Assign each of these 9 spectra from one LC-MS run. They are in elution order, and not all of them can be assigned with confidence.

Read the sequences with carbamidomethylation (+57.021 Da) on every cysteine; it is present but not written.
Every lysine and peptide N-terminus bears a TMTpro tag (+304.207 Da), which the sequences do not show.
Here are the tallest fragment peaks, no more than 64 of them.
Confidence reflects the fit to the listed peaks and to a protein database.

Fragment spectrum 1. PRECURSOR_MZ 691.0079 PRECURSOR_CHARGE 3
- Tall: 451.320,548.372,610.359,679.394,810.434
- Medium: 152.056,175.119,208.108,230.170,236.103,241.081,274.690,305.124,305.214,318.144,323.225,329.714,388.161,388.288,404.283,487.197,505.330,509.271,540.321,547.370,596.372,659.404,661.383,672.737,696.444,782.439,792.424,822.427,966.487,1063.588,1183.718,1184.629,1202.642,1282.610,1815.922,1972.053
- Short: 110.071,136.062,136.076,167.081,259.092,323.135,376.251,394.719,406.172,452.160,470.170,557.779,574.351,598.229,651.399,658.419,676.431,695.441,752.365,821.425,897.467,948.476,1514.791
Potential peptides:
* VTSSMSS[+79.9663]PSM[+15.9949]QPK (prob. 90%)
* VTSSMSSPS[+79.9663]M[+15.9949]QPK (prob. 5%)
Modifications: phosphorylation on S7 and oxidation on M10
Mass error: -0.2 ppm
Share of listed intensity explained: 47%
Fragment annotation (first sequence): [(274.690, "y(2)^2"), (305.214, "cleaved tag"), (404.283, "b(1)"), (451.320, "y(1)"), (505.330, "b(2)"), (548.372, "y(2)"), (574.351, "b(3)-H2O"), (651.399, "a(4)"), (658.419, "y(3)-H2O"), (659.404, "y(3)-NH3"), (661.383, "b(4)-H2O"), (676.431, "y(3)"), (679.394, "b(4)"), (782.439, "a(5)"), (792.424, "b(5)-H2O"), (810.434, "b(5)"), (897.467, "b(6)"), (966.487, "b(7)-H3PO4")]

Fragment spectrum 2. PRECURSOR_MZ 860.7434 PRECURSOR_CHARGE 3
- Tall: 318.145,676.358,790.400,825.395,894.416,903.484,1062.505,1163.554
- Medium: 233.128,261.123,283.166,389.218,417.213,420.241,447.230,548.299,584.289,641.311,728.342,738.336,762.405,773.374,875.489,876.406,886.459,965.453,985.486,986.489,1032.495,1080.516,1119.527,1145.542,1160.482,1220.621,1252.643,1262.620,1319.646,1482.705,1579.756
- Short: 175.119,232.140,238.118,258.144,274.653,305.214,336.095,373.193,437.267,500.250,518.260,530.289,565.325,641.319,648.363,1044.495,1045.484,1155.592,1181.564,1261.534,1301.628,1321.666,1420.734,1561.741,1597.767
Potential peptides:
* DQQNLPYGVTPAS[+79.9663]PSGHSQGR (prob. 99%)
Modifications: phosphorylation on S13
Mass error: -0.3 ppm
Share of listed intensity explained: 82%
Fragment annotation: [(175.119, "y(1)"), (232.140, "y(2)"), (233.128, "internal PY-CO"), (258.144, "internal GVT"), (261.123, "internal PY"), (305.214, "cleaved tag"), (318.145, "internal PYG"), (336.095, "internal PAS[+79.9663]"), (417.213, "internal PYGV"), (420.241, "b(1)"), (447.230, "y(4)"), (518.260, "internal PYGVT"), (530.289, "b(2)-H2O"), (548.299, "b(2)"), (584.289, "y(5)"), (641.311, "y(6)"), (648.363, "a(3)"), (676.358, "b(3)"), (728.342, "y(7)"), (762.405, "a(4)"), (773.374, "b(4)-NH3"), (790.400, "b(4)"), (825.395, "y(8)"), (875.489, "a(5)"), (886.459, "b(5)-NH3"), (894.416, "y(9)-H3PO4"), (903.484, "b(5)"), (965.453, "y(10)-H3PO4"), (1062.505, "y(11)-H3PO4"), (1160.482, "y(11)"), (1163.554, "y(12)-H3PO4"), (1220.621, "b(8)"), (1261.534, "y(12)"), (1262.620, "y(13)-H3PO4"), (1319.646, "y(14)-H3PO4"), (1420.734, "b(10)"), (1482.705, "y(15)-H3PO4"), (1579.756, "y(16)-H3PO4")]

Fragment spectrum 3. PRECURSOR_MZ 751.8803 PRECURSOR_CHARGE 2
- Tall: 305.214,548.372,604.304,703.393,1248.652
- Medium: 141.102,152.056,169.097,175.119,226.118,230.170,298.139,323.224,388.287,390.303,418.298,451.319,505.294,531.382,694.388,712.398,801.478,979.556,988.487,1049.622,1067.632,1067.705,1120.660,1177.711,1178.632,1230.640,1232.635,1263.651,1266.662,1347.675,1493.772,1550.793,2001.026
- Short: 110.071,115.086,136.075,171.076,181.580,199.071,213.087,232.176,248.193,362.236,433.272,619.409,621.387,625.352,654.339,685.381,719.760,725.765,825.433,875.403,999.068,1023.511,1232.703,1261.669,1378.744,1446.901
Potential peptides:
* LLGSGS[+79.9663]PSSSAR (prob. 75%)
* LLGS[+79.9663]GSPSSSAR (prob. 15%)
Fragment annotation (first sequence): [(175.119, "y(1)"), (305.214, "cleaved tag"), (390.303, "a(1)"), (418.298, "b(1)"), (531.382, "b(2)"), (604.304, "y(6)"), (801.478, "b(6)-H3PO4")]

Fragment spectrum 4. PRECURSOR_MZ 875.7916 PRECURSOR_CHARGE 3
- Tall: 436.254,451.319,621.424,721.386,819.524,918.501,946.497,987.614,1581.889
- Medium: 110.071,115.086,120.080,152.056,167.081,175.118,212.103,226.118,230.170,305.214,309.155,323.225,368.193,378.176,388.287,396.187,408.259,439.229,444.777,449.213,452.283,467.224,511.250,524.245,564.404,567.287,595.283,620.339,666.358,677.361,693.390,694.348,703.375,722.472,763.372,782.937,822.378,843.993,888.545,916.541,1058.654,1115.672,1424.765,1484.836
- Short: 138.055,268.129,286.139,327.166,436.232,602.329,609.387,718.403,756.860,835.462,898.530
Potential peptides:
* MPSTPQPPNSAGAVS[+79.9663]PTGIK (prob. 99%)
Modifications: phosphorylation on S15
Mass error: -0.0 ppm
Share of listed intensity explained: 76%
Fragment annotation: [(212.103, "internal PN"), (226.118, "internal PQ"), (268.129, "internal PST-H2O"), (286.139, "internal PST"), (305.214, "cleaved tag"), (309.155, "internal PPN"), (327.166, "internal TPQ"), (396.187, "internal PPNS"), (408.259, "a(1)"), (436.254, "b(1)"), (444.777, "y(6)-H3PO4^2"), (451.319, "y(1)"), (467.224, "internal PPNSA"), (511.250, "internal PSTPQ"), (524.245, "internal PPNSAG"), (564.404, "y(2)"), (602.329, "b(3)-H2O"), (620.339, "b(3)"), (621.424, "y(3)"), (677.361, "y(11)-H2O^2"), (693.390, "a(4)"), (703.375, "b(4)-H2O"), (721.386, "b(4)"), (722.472, "y(4)"), (819.524, "y(5)"), (888.545, "y(6)-H3PO4"), (918.501, "a(6)"), (946.497, "b(6)"), (987.614, "y(7)-H3PO4"), (1058.654, "y(8)-H3PO4"), (1115.672, "y(9)-H3PO4"), (1484.836, "y(13)-H3PO4"), (1581.889, "y(14)-H3PO4")]

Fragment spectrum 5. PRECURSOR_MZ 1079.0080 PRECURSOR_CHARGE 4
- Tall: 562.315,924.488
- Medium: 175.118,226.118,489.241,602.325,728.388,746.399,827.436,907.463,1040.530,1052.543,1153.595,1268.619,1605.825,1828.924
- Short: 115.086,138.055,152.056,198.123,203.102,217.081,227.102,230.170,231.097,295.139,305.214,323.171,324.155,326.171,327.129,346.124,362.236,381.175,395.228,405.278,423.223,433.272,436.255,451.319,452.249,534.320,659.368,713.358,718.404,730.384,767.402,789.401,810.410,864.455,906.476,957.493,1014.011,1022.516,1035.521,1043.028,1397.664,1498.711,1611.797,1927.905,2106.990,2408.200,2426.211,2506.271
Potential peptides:
* GAEPSPGGT[+79.9663]PQPSRPGS[+79.9663]PTGPPEVITEDTQPPQLGQER (prob. 75%)
* GAEPSPGGT[+79.9663]PQPSRPGSPT[+79.9663]GPPEVITEDTQPPQLGQER (prob. 10%)
* GAEPSPGGTPQPS[+79.9663]RPGS[+79.9663]PTGPPEVITEDTQPPQLGQER (prob. 5%)
Fragment annotation (first sequence): [(175.118, "y(1)"), (198.123, "internal PQ-CO"), (203.102, "internal TE-CO"), (217.081, "internal DT"), (226.118, "internal PQ"), (227.102, "internal EP"), (231.097, "internal TE"), (305.214, "cleaved tag"), (323.171, "internal PQP"), (324.155, "internal PPE"), (326.171, "internal PEV"), (346.124, "internal TED"), (362.236, "b(1)"), (381.175, "internal GPPE"), (405.278, "a(2)"), (423.223, "internal PPEV"), (433.272, "b(2)"), (436.255, "internal PPQL"), (489.241, "y(4)"), (534.320, "a(3)"), (562.315, "b(3)"), (602.325, "y(5)"), (659.368, "b(4)"), (713.358, "y(6)-NH3"), (718.404, "a(5)"), (728.388, "b(5)-H2O"), (730.384, "y(6)"), (746.399, "b(5)"), (810.410, "y(7)-NH3"), (827.436, "y(7)"), (906.476, "y(8)-H2O"), (907.463, "y(8)-NH3"), (924.488, "y(8)"), (957.493, "b(8)"), (1035.521, "y(9)-NH3"), (1040.530, "b(9)-H3PO4"), (1052.543, "y(9)"), (1153.595, "y(10)"), (1268.619, "y(11)"), (1397.664, "y(12)"), (1498.711, "y(13)"), (1605.825, "b(14)-H3PO4"), (1611.797, "y(14)")]

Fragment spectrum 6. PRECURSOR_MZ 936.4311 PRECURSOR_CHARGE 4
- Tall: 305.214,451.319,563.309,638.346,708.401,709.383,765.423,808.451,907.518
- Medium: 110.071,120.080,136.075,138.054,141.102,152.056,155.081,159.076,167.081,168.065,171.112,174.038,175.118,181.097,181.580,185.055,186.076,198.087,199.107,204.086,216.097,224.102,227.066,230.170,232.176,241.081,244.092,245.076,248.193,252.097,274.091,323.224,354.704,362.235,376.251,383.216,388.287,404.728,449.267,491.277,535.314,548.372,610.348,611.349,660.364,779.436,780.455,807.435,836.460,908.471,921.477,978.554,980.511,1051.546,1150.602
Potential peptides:
* ADFAVVAGDEAS[+79.9663]PTTGGSSGENEGTAGSAGPCK (prob. 60%)
* ADFAVVAGDEASPTTGGS[+79.9663]SGENEGTAGSAGPCK (prob. 10%)
* ADFAVVAGDEASPTTGGSS[+79.9663]GENEGTAGSAGPCK (prob. 10%)
Fragment annotation (first sequence): [(120.080, "imm. F"), (155.081, "internal GP"), (159.076, "internal TG"), (171.112, "internal AV"), (181.097, "internal PT-H2O"), (198.087, "internal TGG-H2O"), (199.107, "internal PT"), (216.097, "internal TGG"), (227.066, "internal DE-H2O"), (244.092, "internal EN"), (245.076, "internal DE"), (305.214, "cleaved tag"), (354.704, "y(3)^2"), (376.251, "b(1)"), (383.216, "y(4)^2"), (451.319, "y(1)"), (491.277, "b(2)"), (610.348, "a(3)"), (611.349, "y(2)"), (638.346, "b(3)"), (708.401, "y(3)"), (709.383, "b(4)"), (765.423, "y(4)"), (780.455, "a(5)"), (808.451, "b(5)"), (836.460, "y(5)"), (907.518, "b(6)"), (978.554, "b(7)"), (980.511, "y(7)"), (1051.546, "y(8)"), (1150.602, "b(9)")]

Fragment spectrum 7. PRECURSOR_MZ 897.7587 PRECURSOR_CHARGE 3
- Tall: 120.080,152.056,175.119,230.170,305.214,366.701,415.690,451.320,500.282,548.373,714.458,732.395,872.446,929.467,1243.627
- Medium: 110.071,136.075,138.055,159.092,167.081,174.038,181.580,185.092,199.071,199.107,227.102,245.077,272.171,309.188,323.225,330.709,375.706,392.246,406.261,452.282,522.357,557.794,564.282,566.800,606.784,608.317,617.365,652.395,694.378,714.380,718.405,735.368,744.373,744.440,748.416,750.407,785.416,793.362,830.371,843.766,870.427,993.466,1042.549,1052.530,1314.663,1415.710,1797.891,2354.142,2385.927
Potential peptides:
* RSS[+79.9663]DPLGDTASNLGSAVDELM[+15.9949]R (prob. 45%)
* RS[+79.9663]SDPLGDTASNLGSAVDELM[+15.9949]R (prob. 40%)
Fragment annotation (first sequence): [(175.119, "y(1)"), (305.214, "cleaved tag"), (309.188, "b(3)-H3PO4^2"), (366.701, "b(4)-H3PO4^2"), (415.690, "b(4)^2"), (500.282, "b(7)-H3PO4^2"), (557.794, "b(8)-H3PO4^2"), (564.282, "y(4)"), (606.784, "b(8)^2"), (608.317, "b(9)-H3PO4^2"), (617.365, "b(3)-H3PO4"), (714.380, "y(6)-CH4SO"), (732.395, "b(4)-H3PO4"), (744.373, "b(12)-H3PO4^2"), (785.416, "y(7)-CH4SO"), (793.362, "b(12)^2"), (830.371, "b(4)"), (872.446, "y(8)-CH4SO"), (929.467, "y(9)-CH4SO"), (993.466, "y(9)"), (1042.549, "y(10)-CH4SO"), (1243.627, "y(12)-CH4SO"), (1314.663, "y(13)-CH4SO"), (1415.710, "y(14)-CH4SO"), (1797.891, "y(18)-CH4SO")]

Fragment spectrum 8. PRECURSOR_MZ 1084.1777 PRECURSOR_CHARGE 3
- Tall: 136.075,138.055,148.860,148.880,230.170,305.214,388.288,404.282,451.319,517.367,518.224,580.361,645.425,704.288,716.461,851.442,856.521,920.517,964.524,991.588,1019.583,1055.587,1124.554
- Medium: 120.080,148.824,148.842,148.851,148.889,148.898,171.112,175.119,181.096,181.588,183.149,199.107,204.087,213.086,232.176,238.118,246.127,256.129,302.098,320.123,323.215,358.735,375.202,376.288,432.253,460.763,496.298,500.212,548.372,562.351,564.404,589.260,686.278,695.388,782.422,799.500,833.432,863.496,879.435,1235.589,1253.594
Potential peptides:
* VLQAM[+15.9949]GYPTGFDADIECIS[+79.9663]SDEK (prob. 90%)
* VLQAM[+15.9949]GYPTGFDADIECISS[+79.9663]DEK (prob. 5%)
Modifications: oxidation on M5 and phosphorylation on S19
Mass error: +0.1 ppm
Share of listed intensity explained: 63%
Fragment annotation (first sequence): [(120.080, "imm. F"), (136.075, "imm. Y"), (171.112, "internal PT-CO"), (181.096, "internal PT-H2O"), (199.107, "internal PT"), (238.118, "internal PTG-H2O"), (256.129, "internal PTG"), (302.098, "internal DAD"), (305.214, "cleaved tag"), (320.123, "internal GFD"), (376.288, "a(1)"), (404.282, "b(1)"), (451.319, "y(1)"), (517.367, "b(2)"), (518.224, "internal PTGFD"), (562.351, "y(2)-H2O"), (580.361, "y(2)"), (589.260, "internal PTGFDA"), (645.425, "b(3)"), (695.388, "y(3)"), (716.461, "b(4)"), (782.422, "y(4)"), (799.500, "b(5)-CH4SO"), (851.442, "y(5)-H3PO4"), (856.521, "b(6)-CH4SO"), (863.496, "b(5)"), (920.517, "b(6)"), (964.524, "y(6)-H3PO4"), (1019.583, "b(7)-CH4SO"), (1124.554, "y(7)-H3PO4"), (1253.594, "y(8)-H3PO4")]

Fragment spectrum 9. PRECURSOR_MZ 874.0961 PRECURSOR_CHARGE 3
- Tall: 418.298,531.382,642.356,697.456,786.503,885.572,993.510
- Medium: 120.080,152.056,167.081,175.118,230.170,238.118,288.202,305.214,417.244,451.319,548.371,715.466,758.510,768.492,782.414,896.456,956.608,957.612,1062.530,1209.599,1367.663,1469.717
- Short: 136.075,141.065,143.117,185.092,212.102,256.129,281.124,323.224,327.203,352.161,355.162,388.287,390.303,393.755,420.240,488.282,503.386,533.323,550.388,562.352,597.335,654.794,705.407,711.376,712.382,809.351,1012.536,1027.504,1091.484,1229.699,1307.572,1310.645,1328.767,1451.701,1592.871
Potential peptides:
* LIPSAVATGTFS[+79.9663]PNAS[+79.9663]PGAEIR (prob. 90%)
Modifications: phosphorylation on S12 and phosphorylation on S16
Mass error: -0.3 ppm
Share of listed intensity explained: 77%
Fragment annotation: [(120.080, "imm. F"), (167.081, "internal PS-H2O"), (175.118, "y(1)"), (185.092, "internal PS"), (212.102, "internal PN"), (238.118, "internal PSA-H2O"), (256.129, "internal PSA"), (288.202, "y(2)"), (305.214, "cleaved tag"), (355.162, "internal PGAE"), (390.303, "a(1)"), (417.244, "y(3)"), (418.298, "b(1)"), (488.282, "y(4)"), (503.386, "a(2)"), (531.382, "b(2)"), (642.356, "y(6)"), (697.456, "b(4)-H2O"), (711.376, "y(7)-H3PO4"), (715.466, "b(4)"), (758.510, "a(5)"), (768.492, "b(5)-H2O"), (782.414, "y(8)-H3PO4"), (786.503, "b(5)"), (809.351, "y(7)"), (885.572, "b(6)"), (896.456, "y(9)-H3PO4"), (956.608, "b(7)"), (957.612, "b(7) M+1"), (993.510, "y(10)-H3PO4"), (1091.484, "y(10)"), (1307.572, "y(12)-H3PO4"), (1310.645, "p^2")]

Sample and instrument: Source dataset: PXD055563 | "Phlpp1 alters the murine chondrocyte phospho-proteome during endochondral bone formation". The biological material was derived from Mus musculus. Peptides were generated by digestion with trypsin. Mass spectrometer: Orbitrap Fusion Lumos.